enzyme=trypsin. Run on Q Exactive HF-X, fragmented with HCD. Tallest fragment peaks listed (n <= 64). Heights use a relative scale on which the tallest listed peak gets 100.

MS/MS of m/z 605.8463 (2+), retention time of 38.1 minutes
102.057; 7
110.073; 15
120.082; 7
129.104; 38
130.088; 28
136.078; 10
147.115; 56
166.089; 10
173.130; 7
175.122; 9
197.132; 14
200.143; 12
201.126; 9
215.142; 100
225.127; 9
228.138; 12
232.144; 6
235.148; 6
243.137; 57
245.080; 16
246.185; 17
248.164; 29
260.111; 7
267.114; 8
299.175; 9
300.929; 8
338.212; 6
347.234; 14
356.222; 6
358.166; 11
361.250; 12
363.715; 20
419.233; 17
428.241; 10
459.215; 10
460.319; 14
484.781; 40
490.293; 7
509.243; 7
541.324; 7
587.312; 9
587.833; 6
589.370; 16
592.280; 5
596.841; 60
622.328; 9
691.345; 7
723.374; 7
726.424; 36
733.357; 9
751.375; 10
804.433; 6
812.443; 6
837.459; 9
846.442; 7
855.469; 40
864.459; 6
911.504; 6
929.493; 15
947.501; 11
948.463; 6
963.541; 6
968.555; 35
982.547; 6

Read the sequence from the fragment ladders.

Neutral precursor mass: 1209.678 Da, from m/z 605.8463 at charge 2+.

y series, read from the C-terminus, starting from water plus a proton (19.018):
y1 147.115: +128.097 = K
y2 246.185: +99.070 = V
y3 347.234: +101.049 = T
y4 460.319: +113.085 = L/I
y5 589.370: +129.051 = E
y6 726.424: +137.054 = H
y7 855.469: +129.045 = E
y8 968.555: +113.086 = L/I
MH+ exceeds the last y ion by 242.13, corresponding to a gap that fits E + L/I, or K + N (order open)

b series | from N-terminus | start H+ (1.007):
b2 243.137: +242.130 = a gap that fits E + L/I, or K + N (order open)
b3 356.222: +113.085 = L/I
b5 622.328: +266.106 = a gap that fits E + H (order open)
b6 751.375: +129.047 = E
b7 864.459: +113.084 = L/I
Last b ion to whole peptide (MH+, less water): 328.22 = a gap of unknown composition

Partial sequence: [242.130]LEHELTVK. L = Leu or Ile.

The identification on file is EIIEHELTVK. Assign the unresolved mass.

EI weighs 242.127, for the gap of 242.130.
The peptide's calculated mass is 1209.661 Da.

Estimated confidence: 99%
Assigned peaks: 102.057 is a1, 110.073 is imm H, 129.104 is y1-H2O, 130.088 is y1-NH3, 147.115 is y1, 173.130 is int TV-CO, 201.126 is int TV, 215.142 is a2, 225.127 is b2-H2O, 243.137 is b2, 246.185 is y2, 267.114 is int EH, 338.212 is b3-H2O, 347.234 is y3, 356.222 is b3, 363.715 is y6^2, 419.233 is y7-H2O^2, 428.241 is y7^2, 460.319 is y4, 484.781 is y8^2, 509.243 is int IEHE, 541.324 is y9^2, 589.370 is y5, 596.841 is parent-H2O^2, 622.328 is b5, 723.374 is a6, 726.424 is y6, 733.357 is b6-H2O, 751.375 is b6, 837.459 is y7-H2O, 846.442 is b7-H2O, 855.469 is y7, 864.459 is b7, 947.501 is b8-H2O, 968.555 is y8